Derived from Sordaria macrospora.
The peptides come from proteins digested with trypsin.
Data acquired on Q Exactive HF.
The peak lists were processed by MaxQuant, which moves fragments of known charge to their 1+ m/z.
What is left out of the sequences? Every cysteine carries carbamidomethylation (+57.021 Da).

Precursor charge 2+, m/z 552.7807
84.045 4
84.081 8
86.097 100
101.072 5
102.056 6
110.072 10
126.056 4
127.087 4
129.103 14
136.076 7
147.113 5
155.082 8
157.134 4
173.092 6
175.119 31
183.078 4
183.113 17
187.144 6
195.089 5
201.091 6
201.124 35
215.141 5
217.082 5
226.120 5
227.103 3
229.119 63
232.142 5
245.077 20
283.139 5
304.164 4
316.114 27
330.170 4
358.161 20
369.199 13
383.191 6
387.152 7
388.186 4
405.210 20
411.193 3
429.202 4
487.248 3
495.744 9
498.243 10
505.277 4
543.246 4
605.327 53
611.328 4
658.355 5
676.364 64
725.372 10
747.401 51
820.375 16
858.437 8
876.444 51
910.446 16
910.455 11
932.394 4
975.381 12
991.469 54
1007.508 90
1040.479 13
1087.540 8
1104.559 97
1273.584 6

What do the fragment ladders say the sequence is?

Precursor record: m/z 552.7807 | charge 2+ | neutral mass 1103.547 Da.

Reading the y ions from the C-terminus, with water plus a proton (19.018) as the start:
y1 175.119: +156.101 = R
y2 232.142: +57.023 = G
y3 369.199: +137.057 = H
y4 498.243: +129.044 = E
y5 611.328: +113.085 = L/I
y6 725.372: +114.044 = N
y8 910.446: +185.074 = a gap that could be A + N, or G + Q
y9 1007.508: +97.062 = P
The gap from the last y ion to the whole peptide (MH+) is 97.05, which corresponds to P

Putting the steps together: PP<185.074>NLEHGR. This is not a full sequence. I and L are not distinguished.

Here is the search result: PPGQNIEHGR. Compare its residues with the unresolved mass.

185.074 = GQ (calculated 185.080)
The peptide's calculated mass is 1103.547 Da.

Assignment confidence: 99%
Matched peaks:
* 84.045 = immonium E-H2O
* 86.097 = immonium L/I
* 101.072 = immonium Q
* 102.056 = immonium E
* 110.072 = immonium H
* 175.119 = y1
* 232.142 = y2
* 283.139 = internal-PGQ
* 369.199 = y3
* 495.744 = y9-NH3²⁺
* 498.243 = y4
* 611.328 = y5
* 725.372 = y6
* 910.446 = y8
* 1007.508 = y9
* 1104.559 = p